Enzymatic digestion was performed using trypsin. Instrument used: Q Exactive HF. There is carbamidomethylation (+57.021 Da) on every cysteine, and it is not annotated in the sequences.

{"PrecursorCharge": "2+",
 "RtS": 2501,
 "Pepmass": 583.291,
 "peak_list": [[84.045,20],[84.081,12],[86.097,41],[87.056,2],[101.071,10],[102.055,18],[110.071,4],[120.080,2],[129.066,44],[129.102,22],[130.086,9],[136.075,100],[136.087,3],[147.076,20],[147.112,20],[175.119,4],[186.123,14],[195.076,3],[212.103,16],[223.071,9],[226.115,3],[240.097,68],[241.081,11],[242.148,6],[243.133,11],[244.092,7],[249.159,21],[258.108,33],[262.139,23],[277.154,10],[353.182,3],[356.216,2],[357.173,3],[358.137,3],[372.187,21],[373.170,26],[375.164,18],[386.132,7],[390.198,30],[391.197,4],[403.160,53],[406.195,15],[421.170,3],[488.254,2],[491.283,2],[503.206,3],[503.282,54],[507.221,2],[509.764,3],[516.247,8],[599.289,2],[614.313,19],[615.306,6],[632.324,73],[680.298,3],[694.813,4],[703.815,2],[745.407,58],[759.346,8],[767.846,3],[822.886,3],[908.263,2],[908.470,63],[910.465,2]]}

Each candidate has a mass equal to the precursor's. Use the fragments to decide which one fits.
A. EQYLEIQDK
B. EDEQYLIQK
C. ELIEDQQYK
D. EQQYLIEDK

It's A: EQYLEIQDK.

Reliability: 99%
Matched peaks: 147.112 [y1] | 262.139 [y2] | 390.198 [y3] | 503.282 [y4] | 632.324 [y5] | 745.407 [y6] | 908.470 [y7] | 258.108 [b2] | 421.170 [b3] | 129.102 [y1-H2O] | 130.086 [y1-NH3] | 372.187 [y3-H2O] | 373.170 [y3-NH3] | 614.313 [y5-H2O] | 509.764 [y8-H2O²⁺] | 240.097 [b2-H2O] | 241.081 [b2-NH3] | 403.160 [b3-H2O] | 516.247 [b4-H2O] | 102.055 [a1] | 242.148 [internal-IQ] | 243.133 [internal-LE] | 244.092 [internal-QD] | 249.159 [internal-YL-CO] | 277.154 [internal-YL] | 356.216 [internal-LEI] | 357.173 [internal-IQD] | 406.195 [internal-YLE] | 84.045 [imm(E-H2O)] | 84.081 [imm(K-NH3)] | 86.097 [imm(L/I)] | 101.071 [imm(Q)] | 136.075 [imm(Y)]